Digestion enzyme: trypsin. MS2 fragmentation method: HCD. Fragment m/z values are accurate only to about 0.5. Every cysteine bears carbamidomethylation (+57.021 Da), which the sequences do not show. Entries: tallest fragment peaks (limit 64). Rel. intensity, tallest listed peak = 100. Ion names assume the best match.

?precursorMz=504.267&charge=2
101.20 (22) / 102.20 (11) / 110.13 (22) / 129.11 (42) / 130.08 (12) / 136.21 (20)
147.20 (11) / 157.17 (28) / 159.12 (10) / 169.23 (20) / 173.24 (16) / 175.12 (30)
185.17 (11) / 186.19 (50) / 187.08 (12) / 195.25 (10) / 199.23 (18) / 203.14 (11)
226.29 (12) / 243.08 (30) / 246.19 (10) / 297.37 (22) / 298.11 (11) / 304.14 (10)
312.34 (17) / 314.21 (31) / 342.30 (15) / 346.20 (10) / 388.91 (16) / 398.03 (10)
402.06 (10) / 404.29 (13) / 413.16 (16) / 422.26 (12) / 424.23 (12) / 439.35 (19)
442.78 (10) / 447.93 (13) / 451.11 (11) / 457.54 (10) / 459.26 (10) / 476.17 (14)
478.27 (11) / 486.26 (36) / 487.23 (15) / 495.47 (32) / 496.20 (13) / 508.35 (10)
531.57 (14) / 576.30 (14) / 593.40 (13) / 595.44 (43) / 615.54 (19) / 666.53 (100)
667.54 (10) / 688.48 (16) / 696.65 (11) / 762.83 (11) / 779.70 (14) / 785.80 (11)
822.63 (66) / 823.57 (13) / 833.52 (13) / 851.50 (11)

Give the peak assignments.
y1 +R: 175.12
y3 +YT: 439.35
y5 +GV: 595.44
y6 +A: 666.53
y8 +GV: 822.63
b2 +GQ: 186.19
b3 +G: 243.08
b4 +V: 342.30
b5 +A: 413.16
b9: 833.52
y1-H2O: 157.17
y3-NH3: 422.26
b2-NH3: 169.23
b3-NH3: 226.29
a4: 314.21
parent-H2O(2+): 495.47
immonium Y: 136.21
y6+i: 667.54
y8+i: 823.57

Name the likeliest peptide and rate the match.
GQGVAGVYTR
Confidence in the match: confident

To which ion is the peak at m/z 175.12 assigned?
m/z 175.12 is y1: the last residue (R), charge 1+.

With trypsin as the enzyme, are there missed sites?
No.